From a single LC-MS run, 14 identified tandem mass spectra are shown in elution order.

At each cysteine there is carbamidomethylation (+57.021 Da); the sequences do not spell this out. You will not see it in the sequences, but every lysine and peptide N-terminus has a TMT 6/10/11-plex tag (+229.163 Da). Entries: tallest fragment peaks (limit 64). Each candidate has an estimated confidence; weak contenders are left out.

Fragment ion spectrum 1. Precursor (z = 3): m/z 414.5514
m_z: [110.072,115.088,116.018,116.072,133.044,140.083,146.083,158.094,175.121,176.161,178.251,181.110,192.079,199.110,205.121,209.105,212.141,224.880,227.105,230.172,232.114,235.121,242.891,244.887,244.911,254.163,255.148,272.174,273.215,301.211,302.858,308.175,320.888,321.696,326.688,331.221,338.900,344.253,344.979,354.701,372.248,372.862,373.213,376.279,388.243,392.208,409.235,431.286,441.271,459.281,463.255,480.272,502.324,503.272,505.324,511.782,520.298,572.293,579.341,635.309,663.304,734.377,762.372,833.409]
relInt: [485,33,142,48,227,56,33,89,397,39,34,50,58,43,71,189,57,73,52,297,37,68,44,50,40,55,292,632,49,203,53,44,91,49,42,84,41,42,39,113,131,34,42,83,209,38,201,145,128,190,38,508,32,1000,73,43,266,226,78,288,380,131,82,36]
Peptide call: TGDCVAHPR
Confidence: near certain
Fragment matches:
b3+: 503.272
y2+: 272.174
y4+: 480.272
immonium H: 110.072
y1+: 175.121
b4+: 663.304
tag ion: 230.172
y2-NH3+: 255.148
a4+: 635.309
immonium C(cam): 133.044
b2+: 388.243
y3+: 409.235
int. AH: 209.105
a5+: 734.377
y1-NH3+: 158.094
b1+: 331.221
b5+: 762.372
y5+: 579.341
y3++: 205.121
int. HP: 235.121
y2-H2O+: 254.163
int. AH-CO: 181.110
int. VAH: 308.175
y3-NH3+: 392.208
b6+: 833.409

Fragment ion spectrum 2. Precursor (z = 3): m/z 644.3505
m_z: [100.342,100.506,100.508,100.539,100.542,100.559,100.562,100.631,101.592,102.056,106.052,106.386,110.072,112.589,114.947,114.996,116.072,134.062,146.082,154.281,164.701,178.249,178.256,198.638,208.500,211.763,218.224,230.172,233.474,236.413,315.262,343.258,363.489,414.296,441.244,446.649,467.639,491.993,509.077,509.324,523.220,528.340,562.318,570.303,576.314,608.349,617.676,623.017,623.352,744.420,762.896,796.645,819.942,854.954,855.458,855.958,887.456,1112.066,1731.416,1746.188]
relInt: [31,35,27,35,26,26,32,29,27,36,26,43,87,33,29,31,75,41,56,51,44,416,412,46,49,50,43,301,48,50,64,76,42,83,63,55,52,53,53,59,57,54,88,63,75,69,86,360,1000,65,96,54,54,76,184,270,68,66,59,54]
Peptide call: LANSEHNRQEM[Oxidation]K
Confidence: very likely
Fragment matches:
prec-CH4SO+++: 623.017
tag ion: 230.172
immonium H: 110.072
b2+: 414.296
b1+: 343.258
b8++: 576.314
b5+: 744.420
a1+: 315.262
b6++: 441.244
b3+: 528.340
immonium E: 102.056

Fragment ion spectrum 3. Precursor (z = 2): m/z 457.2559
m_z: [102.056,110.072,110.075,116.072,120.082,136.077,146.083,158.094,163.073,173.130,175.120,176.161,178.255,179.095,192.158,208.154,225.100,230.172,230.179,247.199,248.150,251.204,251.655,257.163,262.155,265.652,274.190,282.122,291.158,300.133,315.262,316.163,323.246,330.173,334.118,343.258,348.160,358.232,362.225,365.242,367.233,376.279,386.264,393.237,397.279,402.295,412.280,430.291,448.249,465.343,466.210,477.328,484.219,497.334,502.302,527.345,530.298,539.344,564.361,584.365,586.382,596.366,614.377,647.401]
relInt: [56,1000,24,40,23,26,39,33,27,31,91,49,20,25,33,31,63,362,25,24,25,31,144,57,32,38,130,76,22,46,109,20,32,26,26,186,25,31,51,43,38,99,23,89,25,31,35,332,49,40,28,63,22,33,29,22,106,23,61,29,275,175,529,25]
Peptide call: ISPSHSG
Confidence: very likely
Fragment matches:
immonium H: 110.072
b4+: 614.377
tag ion: 230.172
b2+: 430.291
a4+: 586.382
b1+: 343.258
b4-H2O+: 596.366
a1+: 315.262
y3-H2O+: 282.122
int. SH: 225.100
prec-H2O++: 448.249
y3+: 300.133
b2-H2O+: 412.280
a2+: 402.295
y5-H2O+: 466.210
y2+: 163.073
y5+: 484.219
b3+: 527.345

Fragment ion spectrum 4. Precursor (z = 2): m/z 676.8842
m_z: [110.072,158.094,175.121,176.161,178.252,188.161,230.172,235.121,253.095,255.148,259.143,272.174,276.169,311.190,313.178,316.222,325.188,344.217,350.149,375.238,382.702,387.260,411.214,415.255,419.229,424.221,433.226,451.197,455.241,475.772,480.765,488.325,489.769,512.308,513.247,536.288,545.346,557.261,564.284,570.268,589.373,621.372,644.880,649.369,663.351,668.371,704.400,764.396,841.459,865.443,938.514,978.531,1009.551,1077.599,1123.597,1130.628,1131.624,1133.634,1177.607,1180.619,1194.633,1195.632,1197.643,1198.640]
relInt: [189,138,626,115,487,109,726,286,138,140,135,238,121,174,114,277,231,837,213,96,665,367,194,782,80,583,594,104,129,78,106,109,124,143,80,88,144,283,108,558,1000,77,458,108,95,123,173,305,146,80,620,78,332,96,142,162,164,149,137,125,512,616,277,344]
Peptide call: NAPHDTLVTR
Confidence: near certain
Fragment matches:
y5+: 589.373
b1+: 344.217
b2+: 415.255
tag ion: 230.172
b5++: 382.702
y1+: 175.121
y8+: 938.514
b6++: 433.226
b6-H2O++: 424.221
a2+: 387.260
y9+: 1009.551
b5+: 764.396
int. PH: 235.121
a1+: 316.222
int. PHD: 350.149
immonium H: 110.072
y6+: 704.400
y7+: 841.459
b3+: 512.308
y1-NH3+: 158.094
int. HD: 253.095
y2-NH3+: 259.143
b7++: 489.769
prec-NH3++: 668.371
y2+: 276.169
y4+: 488.325
int. PHDTL: 564.284
b4+: 649.369
b7-H2O++: 480.765
int. PHDT: 451.197
b8+: 1077.599
y3+: 375.238
int. PHDTLV: 663.351
b6+: 865.443
b7+: 978.531
a4+: 621.372

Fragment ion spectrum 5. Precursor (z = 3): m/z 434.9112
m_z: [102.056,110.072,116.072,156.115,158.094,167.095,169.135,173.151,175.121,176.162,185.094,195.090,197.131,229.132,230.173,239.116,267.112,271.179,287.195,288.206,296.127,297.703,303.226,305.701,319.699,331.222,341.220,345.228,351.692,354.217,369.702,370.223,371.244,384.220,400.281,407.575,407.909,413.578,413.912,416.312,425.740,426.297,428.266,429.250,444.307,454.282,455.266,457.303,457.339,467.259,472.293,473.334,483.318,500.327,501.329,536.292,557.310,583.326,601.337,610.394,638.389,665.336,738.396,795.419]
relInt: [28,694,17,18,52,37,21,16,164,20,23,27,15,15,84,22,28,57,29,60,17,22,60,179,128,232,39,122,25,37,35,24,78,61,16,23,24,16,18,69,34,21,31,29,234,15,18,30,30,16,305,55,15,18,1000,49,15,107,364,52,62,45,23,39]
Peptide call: TLGHETM[Oxidation]LR
Confidence: near certain
Fragment matches:
b3+: 501.329
immonium H: 110.072
y5-CH4SO+: 601.337
y4-CH4SO+: 472.293
b2+: 444.307
b1+: 331.222
y1+: 175.121
b4++: 319.699
tag ion: 230.173
y3-CH4SO+: 371.244
a2+: 416.312
b4+: 638.389
b5++: 384.220
a1+: 303.226
y2+: 288.206
y2-NH3+: 271.179
a3+: 473.334
y1-NH3+: 158.094
a4+: 610.394
y4+: 536.292
y5+: 665.336
y7-CH4SO+: 795.419
int. GH-CO: 167.095
b6-H2O++: 425.740
immonium E: 102.056
int. HE: 267.112
int. GH: 195.090
y6-CH4SO+: 738.396
int. HE-CO: 239.116
b2-H2O+: 426.297
prec-CH4SO+++ iso1: 413.912
prec-CH4SO+++: 413.578
b3-H2O+: 483.318

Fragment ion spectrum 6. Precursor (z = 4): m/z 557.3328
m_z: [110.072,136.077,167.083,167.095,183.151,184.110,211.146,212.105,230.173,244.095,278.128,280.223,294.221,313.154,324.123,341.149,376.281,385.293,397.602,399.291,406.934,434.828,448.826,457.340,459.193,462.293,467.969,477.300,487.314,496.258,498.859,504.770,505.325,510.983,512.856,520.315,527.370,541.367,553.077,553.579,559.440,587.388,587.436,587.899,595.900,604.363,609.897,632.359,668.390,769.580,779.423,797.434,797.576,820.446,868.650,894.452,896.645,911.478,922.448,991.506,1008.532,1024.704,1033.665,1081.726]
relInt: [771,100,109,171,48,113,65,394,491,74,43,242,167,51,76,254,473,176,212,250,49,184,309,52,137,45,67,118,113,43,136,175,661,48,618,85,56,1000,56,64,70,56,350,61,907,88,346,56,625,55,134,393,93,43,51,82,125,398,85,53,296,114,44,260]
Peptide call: KPLVQGHPNEYEK
Confidence: near certain
Fragment matches:
b6++: 541.367
immonium H: 110.072
y2+: 505.325
y3+: 668.390
b5++: 512.856
tag ion: 230.173
y1+: 376.281
y5+: 911.478
int. PN: 212.105
y4+: 797.434
b1+: 587.436
b7++: 609.897
b4++: 448.826
y6+: 1008.532
b6+: 1081.726
int. PNE: 341.149
b3++: 399.291
y6++: 504.770
b1++: 294.221
y4-H2O+: 779.423
b4+: 896.645
b9+++: 477.300
b5+: 1024.704
int. PN-CO: 184.110
y2-H2O+: 487.314
immonium Y: 136.077
b3+: 797.576
b10+++: 520.315
y5-NH3+: 894.452
int. NE: 244.095
a1+: 559.440
int. PL: 211.146
prec-NH3++++: 553.077
int. PLVQGH: 632.359
a3+: 769.580
y6-NH3+: 991.506
a4+: 868.650
b7+++: 406.934
int. PL-CO: 183.151
y6-NH3++: 496.258
y12++: 820.446

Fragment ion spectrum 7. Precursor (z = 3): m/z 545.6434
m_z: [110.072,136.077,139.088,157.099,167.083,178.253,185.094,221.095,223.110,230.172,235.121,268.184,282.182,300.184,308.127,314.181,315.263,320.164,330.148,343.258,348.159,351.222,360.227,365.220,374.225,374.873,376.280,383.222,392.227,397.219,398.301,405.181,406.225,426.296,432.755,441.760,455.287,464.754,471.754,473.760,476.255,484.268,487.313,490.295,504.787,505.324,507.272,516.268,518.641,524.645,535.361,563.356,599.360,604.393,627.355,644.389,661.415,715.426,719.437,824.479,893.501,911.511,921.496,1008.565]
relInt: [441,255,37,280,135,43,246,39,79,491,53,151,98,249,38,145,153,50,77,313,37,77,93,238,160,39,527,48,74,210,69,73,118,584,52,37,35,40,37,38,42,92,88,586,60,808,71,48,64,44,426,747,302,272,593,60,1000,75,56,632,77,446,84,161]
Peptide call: LM[Oxidation]HPSYGVEK
Confidence: near certain
Fragment matches:
y4+: 661.415
y2+: 505.324
b3-CH4SO+: 563.356
y5+: 824.479
b3+: 627.355
b2+: 490.295
b2-CH4SO+: 426.296
y1+: 376.280
tag ion: 230.172
y6+: 911.511
immonium H: 110.072
b1+: 343.258
a3+: 599.360
int. GV: 157.099
y3+: 604.393
immonium Y: 136.077
int. PS: 185.094
b5-H2O++: 397.219
y7+: 1008.565
a1+: 315.263
b3++: 314.181
int. PS-H2O: 167.083
b5++: 406.225
y2-H2O+: 487.313
int. PSY-H2O: 330.148
y6-H2O+: 893.501
int. PSYG: 405.181
y4-NH3+: 644.389
y7++: 504.787
int. HP: 235.121
int. YGV: 320.164
b7++: 516.268
int. YG: 221.095
int. SYG: 308.127
int. PSY: 348.159

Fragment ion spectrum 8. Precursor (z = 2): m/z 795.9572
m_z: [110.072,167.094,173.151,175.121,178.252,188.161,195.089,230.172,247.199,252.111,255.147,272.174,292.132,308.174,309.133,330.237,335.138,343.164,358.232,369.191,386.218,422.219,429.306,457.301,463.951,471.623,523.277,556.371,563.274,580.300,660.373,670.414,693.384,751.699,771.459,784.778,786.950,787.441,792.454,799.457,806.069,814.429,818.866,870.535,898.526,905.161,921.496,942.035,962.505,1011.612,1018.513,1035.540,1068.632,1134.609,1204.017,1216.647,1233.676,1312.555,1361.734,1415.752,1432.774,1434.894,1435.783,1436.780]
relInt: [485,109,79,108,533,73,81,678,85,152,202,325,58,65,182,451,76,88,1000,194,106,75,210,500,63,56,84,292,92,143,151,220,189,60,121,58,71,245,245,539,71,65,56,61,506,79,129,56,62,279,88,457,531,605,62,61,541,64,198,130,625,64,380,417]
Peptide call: QVVNEVLGHNPR
Confidence: near certain
Fragment matches:
b1+: 358.232
tag ion: 230.172
y10+: 1134.609
y11+: 1233.676
b5+: 799.457
b8+: 1068.632
b6+: 898.526
b2+: 457.301
immonium H: 110.072
y9+: 1035.540
a1+: 330.237
y2+: 272.174
b3+: 556.371
b7+: 1011.612
prec-NH3++: 787.441
y7+: 792.454
b4+: 670.414
a2+: 429.306
y2-NH3+: 255.147
y3-NH3+: 369.191
y6+: 693.384
int. GHN: 309.133
int. HN: 252.111
b10++: 660.373
y5+: 580.300
y8+: 921.496
a5+: 771.459
int. GH-CO: 167.094
y1+: 175.121
y3+: 386.218
y5-NH3+: 563.274
int. VNE: 343.164
y9-NH3+: 1018.513
y4+: 523.277
int. GH: 195.089
int. LGHN: 422.219
prec-H2O++: 786.950
int. LGH: 308.174
y11-NH3+: 1216.647
a6+: 870.535

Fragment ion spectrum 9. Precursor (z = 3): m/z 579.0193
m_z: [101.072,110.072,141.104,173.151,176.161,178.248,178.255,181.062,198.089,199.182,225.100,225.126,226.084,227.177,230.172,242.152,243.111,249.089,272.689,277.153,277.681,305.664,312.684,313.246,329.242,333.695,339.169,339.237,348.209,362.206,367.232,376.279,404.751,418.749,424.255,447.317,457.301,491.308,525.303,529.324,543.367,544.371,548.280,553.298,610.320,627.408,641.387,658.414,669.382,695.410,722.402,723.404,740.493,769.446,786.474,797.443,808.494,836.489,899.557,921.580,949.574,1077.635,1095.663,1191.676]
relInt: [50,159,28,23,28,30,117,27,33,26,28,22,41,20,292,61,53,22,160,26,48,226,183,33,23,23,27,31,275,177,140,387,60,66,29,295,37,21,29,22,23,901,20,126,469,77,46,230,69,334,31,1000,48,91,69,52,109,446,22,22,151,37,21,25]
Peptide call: HGEGLILQNPAK
Confidence: near certain
Fragment matches:
b5+: 723.404
y3+: 544.371
b4+: 610.320
b6+: 836.489
y1+: 376.279
a5+: 695.410
y2+: 447.317
tag ion: 230.172
y4+: 658.414
b4++: 305.664
b5++: 362.206
y3++: 272.689
immonium H: 110.072
b7+: 949.574
b1+: 367.232
b3+: 553.298
a6+: 808.494
y5-NH3+: 769.446
y5+: 786.474
b6++: 418.749
int. LQ: 242.152
int. QN: 243.111
immonium Q: 101.072
y4-NH3+: 641.387
b8+: 1077.635
a1+: 339.237
b2+: 424.255
a3+: 525.303
int. LI-CO: 199.182
b3++: 277.153
b9+: 1191.676
y6+: 899.557
a7+: 921.580
int. LI: 227.177

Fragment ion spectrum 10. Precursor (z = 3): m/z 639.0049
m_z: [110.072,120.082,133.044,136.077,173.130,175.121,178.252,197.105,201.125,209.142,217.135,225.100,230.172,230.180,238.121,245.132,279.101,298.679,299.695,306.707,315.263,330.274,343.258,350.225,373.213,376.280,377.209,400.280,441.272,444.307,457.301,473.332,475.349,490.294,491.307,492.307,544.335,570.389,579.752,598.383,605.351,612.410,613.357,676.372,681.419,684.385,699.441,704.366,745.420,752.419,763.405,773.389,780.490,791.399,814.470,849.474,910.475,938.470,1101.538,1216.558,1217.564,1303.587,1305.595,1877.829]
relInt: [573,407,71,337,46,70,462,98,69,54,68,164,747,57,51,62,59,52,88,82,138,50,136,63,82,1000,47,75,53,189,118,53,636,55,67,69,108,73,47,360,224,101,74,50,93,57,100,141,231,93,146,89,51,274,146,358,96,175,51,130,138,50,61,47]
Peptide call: IGGSCSFYDSHVK
Confidence: near certain
Fragment matches:
y1+: 376.280
tag ion: 230.172
y2+: 475.349
immonium H: 110.072
immonium F: 120.082
immonium Y: 136.077
b6+: 791.399
b7+: 938.470
int. SH: 225.100
y5+: 814.470
a6+: 763.405
b5+: 704.366
b9+ iso1: 1217.564
a1+: 315.263
b1+: 343.258
b9+: 1216.558
b3+: 457.301
b4+: 544.335
y3+: 612.410
y4+: 699.441
int. SH-CO: 197.105
a7+: 910.475
b6-H2O+: 773.389
y3++: 306.707
b2+: 400.280
immonium C(cam): 133.044
y4++: 350.225
int. YD: 279.101
b8+: 1101.538
b10+: 1303.587
a5+: 676.372

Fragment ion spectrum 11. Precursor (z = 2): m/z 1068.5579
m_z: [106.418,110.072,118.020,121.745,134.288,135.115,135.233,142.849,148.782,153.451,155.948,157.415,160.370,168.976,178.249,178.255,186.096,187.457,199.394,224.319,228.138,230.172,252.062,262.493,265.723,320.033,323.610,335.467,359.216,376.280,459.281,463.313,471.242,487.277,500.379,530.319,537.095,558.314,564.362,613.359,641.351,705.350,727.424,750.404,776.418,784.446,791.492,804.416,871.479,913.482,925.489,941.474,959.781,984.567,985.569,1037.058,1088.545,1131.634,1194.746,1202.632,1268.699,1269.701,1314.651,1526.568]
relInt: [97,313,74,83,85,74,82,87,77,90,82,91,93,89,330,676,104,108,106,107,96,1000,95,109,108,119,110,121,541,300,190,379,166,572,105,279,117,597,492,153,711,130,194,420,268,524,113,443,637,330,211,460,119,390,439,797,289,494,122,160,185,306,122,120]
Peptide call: EQAM[Oxidation]YHFLSGYTSK
Confidence: near certain
Fragment matches:
tag ion: 230.172
b4-CH4SO+: 641.351
y6+: 871.479
b3+: 558.314
b2+: 487.277
b1+: 359.216
y5+: 784.446
y8+: 1131.634
y3+: 564.362
b6-CH4SO+: 941.474
b5-CH4SO+: 804.416
y7+ iso1: 985.569
y7+: 984.567
y2+: 463.313
immonium H: 110.072
y1+: 376.280
b7-CH4SO+: 1088.545
a3+: 530.319
y4+: 727.424
a2+: 459.281
y9+: 1268.699
b4+: 705.350

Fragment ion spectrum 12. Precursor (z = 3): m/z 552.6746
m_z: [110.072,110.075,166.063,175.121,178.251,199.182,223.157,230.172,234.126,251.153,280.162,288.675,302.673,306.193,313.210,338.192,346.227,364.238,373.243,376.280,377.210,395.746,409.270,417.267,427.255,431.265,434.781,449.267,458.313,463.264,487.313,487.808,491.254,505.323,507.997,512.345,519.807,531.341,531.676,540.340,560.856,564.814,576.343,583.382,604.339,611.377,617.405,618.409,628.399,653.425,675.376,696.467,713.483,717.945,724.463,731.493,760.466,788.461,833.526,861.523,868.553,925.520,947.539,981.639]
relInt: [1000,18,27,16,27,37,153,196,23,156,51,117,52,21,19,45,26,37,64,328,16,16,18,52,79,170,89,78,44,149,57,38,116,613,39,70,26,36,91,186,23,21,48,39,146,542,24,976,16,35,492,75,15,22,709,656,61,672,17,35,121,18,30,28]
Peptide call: M[Oxidation]NIALHLIEK
Confidence: near certain
Fragment matches:
immonium H: 110.072
y3+: 618.409
b5-CH4SO+: 724.463
b5+: 788.461
y4+: 731.493
y2+: 505.323
b4-CH4SO+: 611.377
b4+: 675.376
y1+: 376.280
tag ion: 230.172
b3-CH4SO+: 540.340
int. LH: 251.153
int. LH-CO: 223.157
b6++: 463.264
b3+: 604.339
y5+: 868.553
b2+: 491.254
y5++: 434.781
b2-CH4SO+: 427.255
a5+: 760.466
y2-H2O+: 487.313
y8++: 583.382
int. LHL: 364.238
prec-CH4SO+++: 531.341
b6-CH4SO+: 861.523
y6+: 981.639
b7++: 519.807
b6+: 925.520
b1+: 377.210
y4-H2O+: 713.483

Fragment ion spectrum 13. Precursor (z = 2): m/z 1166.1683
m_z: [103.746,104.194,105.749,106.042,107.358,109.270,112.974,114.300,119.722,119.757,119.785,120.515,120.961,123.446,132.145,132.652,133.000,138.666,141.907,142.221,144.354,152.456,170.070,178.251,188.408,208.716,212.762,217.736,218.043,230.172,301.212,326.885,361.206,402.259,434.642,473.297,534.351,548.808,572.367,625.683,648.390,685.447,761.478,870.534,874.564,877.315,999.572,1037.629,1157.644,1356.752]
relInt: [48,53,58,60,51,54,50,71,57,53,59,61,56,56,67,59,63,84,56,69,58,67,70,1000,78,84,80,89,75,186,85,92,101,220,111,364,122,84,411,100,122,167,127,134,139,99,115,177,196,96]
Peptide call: ATAVLNAEGTHYLLNGTK
Confidence: near certain
Fragment matches:
b4+: 572.367
b3+: 473.297
b2+: 402.259
b10+: 1157.644
tag ion: 230.172
y7+: 1037.629
b5+: 685.447
y6+: 874.564
b7+: 870.534
y5+: 761.478
y4+: 648.390
y3+: 534.351
b8+: 999.572
b1+: 301.212

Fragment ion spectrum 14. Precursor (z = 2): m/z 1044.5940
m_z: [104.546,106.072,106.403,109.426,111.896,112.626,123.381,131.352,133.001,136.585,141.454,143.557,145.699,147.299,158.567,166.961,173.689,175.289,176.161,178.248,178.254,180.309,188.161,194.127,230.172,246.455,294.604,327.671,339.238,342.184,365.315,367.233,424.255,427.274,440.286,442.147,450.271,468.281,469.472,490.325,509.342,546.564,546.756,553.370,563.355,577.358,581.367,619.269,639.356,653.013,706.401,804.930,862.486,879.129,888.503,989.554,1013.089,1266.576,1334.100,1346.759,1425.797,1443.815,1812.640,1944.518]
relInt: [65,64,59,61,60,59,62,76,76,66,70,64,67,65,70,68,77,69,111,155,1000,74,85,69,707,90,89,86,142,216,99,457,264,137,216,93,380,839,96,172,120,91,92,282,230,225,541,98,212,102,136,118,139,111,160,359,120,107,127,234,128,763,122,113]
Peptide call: HTIPPFITM[Oxidation]VESGGK
Confidence: very likely
Fragment matches:
b2+: 468.281
y12-CH4SO+: 1443.815
tag ion: 230.172
b3+: 581.367
b1+: 367.233
b2-H2O+: 450.271
y8-CH4SO+: 989.554
a3+: 553.370
y11-CH4SO+: 1346.759
b3-H2O+: 563.355
y4+: 577.358
int. PPF: 342.184
a2+: 440.286
y3+: 490.325
y7-CH4SO+: 888.503
a1+: 339.238
y5+: 706.401

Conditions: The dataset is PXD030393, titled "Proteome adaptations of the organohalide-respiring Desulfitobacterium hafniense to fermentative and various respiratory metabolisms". The sample material stems from Desulfitobacterium hafniense DCB-2. Sample conditions: strain: DCB-2; material: cells; extract: OFF-Gel peptide fraction; fraction: 09. The peptides result from digestion with trypsin. Spectra from Orbitrap Fusion Lumos, fragmentation method HCD.